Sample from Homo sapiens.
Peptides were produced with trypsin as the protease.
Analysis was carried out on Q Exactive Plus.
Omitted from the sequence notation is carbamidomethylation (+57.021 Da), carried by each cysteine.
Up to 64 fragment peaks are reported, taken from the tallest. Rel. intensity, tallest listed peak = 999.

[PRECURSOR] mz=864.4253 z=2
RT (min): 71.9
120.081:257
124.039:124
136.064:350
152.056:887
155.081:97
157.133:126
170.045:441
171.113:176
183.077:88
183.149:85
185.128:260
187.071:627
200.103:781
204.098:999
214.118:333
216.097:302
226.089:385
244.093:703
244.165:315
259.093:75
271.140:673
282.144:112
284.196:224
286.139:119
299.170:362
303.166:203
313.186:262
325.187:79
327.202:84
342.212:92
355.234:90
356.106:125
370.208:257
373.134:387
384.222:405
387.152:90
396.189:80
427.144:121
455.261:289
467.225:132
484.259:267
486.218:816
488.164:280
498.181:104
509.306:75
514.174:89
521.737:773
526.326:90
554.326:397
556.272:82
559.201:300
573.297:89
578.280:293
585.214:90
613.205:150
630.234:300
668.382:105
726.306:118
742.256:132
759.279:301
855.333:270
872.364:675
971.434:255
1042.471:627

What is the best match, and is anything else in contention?
NEEDAAELVALAQAVNA
Confidence: confident

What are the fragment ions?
{"y2": 204.098, "b2": 244.093, "b8": 872.364, "internal-AQA": 271.140, "y2-NH3": 187.071, "b10": 1042.471, "internal-ALAQ": 384.222, "b3": 373.134, "internal-QAV": 299.170, "a2": 216.097, "b7": 759.279, "b6": 630.234, "b5": 559.201, "b4": 488.164, "b8-NH3": 855.333, "internal-LAQ": 313.186, "internal-AQAV": 370.208, "b9": 971.434, "internal-LVA": 284.196, "y3": 303.166, "b6-NH3": 613.205, "b7-NH3": 742.256, "b3-NH3": 356.106, "y3-NH3": 286.139, "internal-VALA": 355.234, "internal-EDAA": 387.152, "y6": 573.297, "y6-NH3": 556.272}

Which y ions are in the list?
y2, y3 and y6.

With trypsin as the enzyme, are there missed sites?
Zero missed sites.

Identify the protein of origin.
Ubiquitin-like modifier-activating enzyme 1 (UBA1, P22314), residues 351 to 367.

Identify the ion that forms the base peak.
m/z 204.098 corresponds to y2, i.e. the last 2 residues (NA), charge 1+.